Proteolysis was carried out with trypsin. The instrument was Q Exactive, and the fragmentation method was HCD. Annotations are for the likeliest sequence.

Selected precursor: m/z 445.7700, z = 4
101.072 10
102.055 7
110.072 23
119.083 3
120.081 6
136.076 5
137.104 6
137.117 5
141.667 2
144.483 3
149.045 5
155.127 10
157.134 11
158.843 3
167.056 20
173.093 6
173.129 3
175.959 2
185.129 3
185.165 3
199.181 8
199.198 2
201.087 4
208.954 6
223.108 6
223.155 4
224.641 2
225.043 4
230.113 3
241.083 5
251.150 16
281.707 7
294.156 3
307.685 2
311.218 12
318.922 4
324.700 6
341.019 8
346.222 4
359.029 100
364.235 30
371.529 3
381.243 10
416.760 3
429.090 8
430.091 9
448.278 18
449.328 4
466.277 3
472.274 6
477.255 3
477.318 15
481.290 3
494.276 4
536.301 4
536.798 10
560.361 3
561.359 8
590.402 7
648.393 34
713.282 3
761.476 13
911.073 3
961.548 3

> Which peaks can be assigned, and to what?
155.127 (y1), 311.218 (y3), 448.278 (y4), 224.641 (y4^2), 561.359 (y5), 648.393 (y6), 324.700 (y6^2), 761.476 (y7), 381.243 (y7^2), 416.760 (y8^2), 961.548 (y9), 364.235 (b3), 477.318 (b4), 590.402 (b5), 137.117 (y1-H2O), 472.274 (y9-H2O^2), 536.301 (y10-H2O^2), 536.798 (y10-NH3^2), 199.181 (a2), 157.134 (internal AL-CO), 173.093 (internal EA-CO), 185.129 (internal AL), 201.087 (internal EA), 223.155 (internal LH-CO), 230.113 (internal TQ), 251.150 (internal LH), 294.156 (internal HGV), 101.072 (immonium Q), 102.055 (immonium E), 110.072 (immonium H)

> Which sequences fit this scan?
ILHLLTQEALSIHGVK[+8.0142] [0.99]